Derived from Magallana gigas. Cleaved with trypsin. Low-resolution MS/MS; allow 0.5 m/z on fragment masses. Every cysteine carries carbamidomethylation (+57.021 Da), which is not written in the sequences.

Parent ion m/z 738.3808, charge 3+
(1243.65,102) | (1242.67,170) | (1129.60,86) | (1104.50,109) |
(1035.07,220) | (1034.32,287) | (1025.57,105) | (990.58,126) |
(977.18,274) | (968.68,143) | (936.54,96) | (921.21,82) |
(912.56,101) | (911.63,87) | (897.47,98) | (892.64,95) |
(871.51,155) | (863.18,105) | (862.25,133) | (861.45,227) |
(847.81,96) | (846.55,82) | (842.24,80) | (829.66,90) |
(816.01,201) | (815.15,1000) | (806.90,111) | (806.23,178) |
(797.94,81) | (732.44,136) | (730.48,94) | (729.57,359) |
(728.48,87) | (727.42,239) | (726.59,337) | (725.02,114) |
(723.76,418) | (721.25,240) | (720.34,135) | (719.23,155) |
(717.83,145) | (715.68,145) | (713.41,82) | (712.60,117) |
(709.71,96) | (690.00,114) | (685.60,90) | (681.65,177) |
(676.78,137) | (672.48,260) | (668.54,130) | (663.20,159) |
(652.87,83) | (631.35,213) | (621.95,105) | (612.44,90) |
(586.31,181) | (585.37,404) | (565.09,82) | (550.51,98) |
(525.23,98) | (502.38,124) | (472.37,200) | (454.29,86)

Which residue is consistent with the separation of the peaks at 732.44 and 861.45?
The match is glutamate (E): gap 129.01, residue mass 129.04.

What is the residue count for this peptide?
19 residues.

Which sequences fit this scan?
IKETLPNLEANEETEQINK (prob. 99%)

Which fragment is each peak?
454.29 [b4-H2O], 472.37 [b4], 502.38 [y4], 585.37 [b5], 586.31 [b5 13C], 612.44 [b11^2+], 631.35 [y5], 652.87 [y11^2+], 676.78 [b12^2+], 732.44 [y6], 815.15 [y14^2+], 861.45 [y7], 862.25 [y7 13C], 871.51 [y15^2+], 977.18 [b17^2+], 990.58 [y8], 1034.32 [b18^2+], 1104.50 [y9]

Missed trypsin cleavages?
1 (after K2).

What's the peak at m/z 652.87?
At m/z 652.87: y11^2+, corresponding to the last 11 residues (EANEETEQINK), charge 2+.

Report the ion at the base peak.
It is y14^2+ at m/z 815.15: the last 14 residues (PNLEANEETEQINK), charge 2+.